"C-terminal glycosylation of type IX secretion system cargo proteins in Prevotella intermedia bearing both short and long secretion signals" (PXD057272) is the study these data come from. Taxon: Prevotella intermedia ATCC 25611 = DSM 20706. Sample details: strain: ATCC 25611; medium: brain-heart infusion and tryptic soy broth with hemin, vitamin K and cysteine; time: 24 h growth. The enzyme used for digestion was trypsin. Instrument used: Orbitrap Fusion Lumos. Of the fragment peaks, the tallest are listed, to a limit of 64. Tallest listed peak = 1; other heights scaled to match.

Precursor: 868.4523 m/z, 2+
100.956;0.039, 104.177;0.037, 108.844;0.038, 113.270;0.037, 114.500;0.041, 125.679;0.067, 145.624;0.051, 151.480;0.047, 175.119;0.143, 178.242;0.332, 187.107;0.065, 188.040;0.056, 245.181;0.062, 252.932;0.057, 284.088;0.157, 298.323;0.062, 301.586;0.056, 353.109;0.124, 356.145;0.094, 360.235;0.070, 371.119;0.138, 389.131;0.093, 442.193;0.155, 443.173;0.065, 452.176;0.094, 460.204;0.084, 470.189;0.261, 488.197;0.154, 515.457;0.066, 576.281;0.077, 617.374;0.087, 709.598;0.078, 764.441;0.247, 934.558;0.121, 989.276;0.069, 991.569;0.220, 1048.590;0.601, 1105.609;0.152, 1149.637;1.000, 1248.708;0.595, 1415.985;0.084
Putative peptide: EGDSVVTGGGIFGTVK[+57.0215]R
Confidence: 90%
Other candidates: none found
Elemental formula: C74H122N22O26 | Precursor mass error: -0.0 ppm | Share of listed intensity explained: 64% | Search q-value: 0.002 | Source protein: Sec translocon accessory complex subunit YajC (yajC, A0A1P8JK14) | Position in protein: 56-72 | Species: Prevotella intermedia | Precursor neutral mass: 1734.890 Da | Stretches of unproven order: E1-S4, G9-I11, G13-V15
Peak assignments: 175.119: y1; 187.107: internal SV; 284.088: b3-H2O; 360.235: y2; 371.119: b4-H2O; 389.131: b4; 460.204: a5; 470.189: b5-H2O; 488.197: b5; 617.374: y5; 764.441: y6; 991.569: y9; 1048.590: y10; 1149.637: y11; 1248.708: y12